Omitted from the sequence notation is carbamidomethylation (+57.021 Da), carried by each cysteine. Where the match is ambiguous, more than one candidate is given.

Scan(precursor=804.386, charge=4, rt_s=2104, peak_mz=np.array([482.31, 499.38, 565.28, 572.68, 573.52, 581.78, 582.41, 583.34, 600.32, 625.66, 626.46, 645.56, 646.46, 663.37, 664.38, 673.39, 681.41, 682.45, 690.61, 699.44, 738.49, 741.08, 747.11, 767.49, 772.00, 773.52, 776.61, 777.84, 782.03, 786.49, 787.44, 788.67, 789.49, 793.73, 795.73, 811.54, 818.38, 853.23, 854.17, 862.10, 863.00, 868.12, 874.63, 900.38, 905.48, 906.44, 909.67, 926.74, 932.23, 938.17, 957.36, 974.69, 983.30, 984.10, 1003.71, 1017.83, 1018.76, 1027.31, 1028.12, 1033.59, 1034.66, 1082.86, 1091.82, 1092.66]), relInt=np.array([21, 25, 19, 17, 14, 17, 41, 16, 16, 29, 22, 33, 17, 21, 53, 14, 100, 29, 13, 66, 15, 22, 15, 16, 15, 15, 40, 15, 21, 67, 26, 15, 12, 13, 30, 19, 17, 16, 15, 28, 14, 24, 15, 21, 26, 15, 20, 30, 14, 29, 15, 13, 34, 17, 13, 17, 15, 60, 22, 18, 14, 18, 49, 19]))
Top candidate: VARETTCSKESNEELTESCETKKLGQSL
Conf.: high, 99%
Modifications: only the fixed ones; Chemical formula: C129H220N38O53S2; Monoisotopic mass: 3213.5129 Da; Backbone bonds with an ion: 12 of 27; Protein: Kininogen-1 (KNG1, P01042); Stretches of unproven order: V1-C7, S11-N12, T16-C19, K23-L28
Peaks accounted for: 645.56 is y6 | 646.46 is y6 iso1 | 773.52 is y7 | 811.54 is b14(2+) | 818.38 is b7 | 862.10 is y15(2+) | 868.12 is b15(2+) | 874.63 is y8 | 905.48 is b8 | 906.44 is b8 iso1 | 926.74 is y16(2+) | 983.30 is b17(2+) or y17(2+) | 1003.71 is y9 | 1027.31 is y18(2+) | 1033.59 is b9 | 1034.66 is b9 iso1 | 1091.82 is y19(2+)

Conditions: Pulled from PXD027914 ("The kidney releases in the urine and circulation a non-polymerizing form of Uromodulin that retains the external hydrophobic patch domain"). The sample originates from Homo sapiens. Digestion: chymotrypsin. The technique used to fragment the peptides was CID. The fragment scans are low resolution (about ±0.5 m/z).